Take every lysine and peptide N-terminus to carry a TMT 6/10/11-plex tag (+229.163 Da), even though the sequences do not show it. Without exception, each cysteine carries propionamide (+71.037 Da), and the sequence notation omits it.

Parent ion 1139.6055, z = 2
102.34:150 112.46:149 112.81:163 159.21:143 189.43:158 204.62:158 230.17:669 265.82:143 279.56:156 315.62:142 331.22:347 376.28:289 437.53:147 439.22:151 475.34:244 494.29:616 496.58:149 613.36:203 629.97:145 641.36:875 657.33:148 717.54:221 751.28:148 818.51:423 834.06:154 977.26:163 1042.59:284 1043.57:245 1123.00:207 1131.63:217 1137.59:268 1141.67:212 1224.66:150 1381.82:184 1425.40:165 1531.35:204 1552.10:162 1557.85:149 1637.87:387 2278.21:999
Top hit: TYFPHFDVSHGSAQVK
Reliability: 99%
Next best: -
PTMs: only the fixed ones | Monoisotopic mass: 2277.1948 Da | Mass error: +0.7 ppm | Explained intensity: 57% | Measured neutral mass: 2277.196 Da
Marked peaks: precursor (2278.21); b3 (641.36); intact tag (230.17); b2 (494.29); y6 (818.51); y13 (1637.87); b1 (331.22); y1 (376.28); y8 (1042.59); b7 (1137.59); y2 (475.34); y9 (1141.67); a3 (613.36)

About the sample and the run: The biological source of the sample is Mus musculus. Enzyme used for proteolysis: trypsin. MS instrument: LTQ Orbitrap Velos. Fragment m/z values are singly charged equivalents where a charge could be assigned, and as recorded otherwise.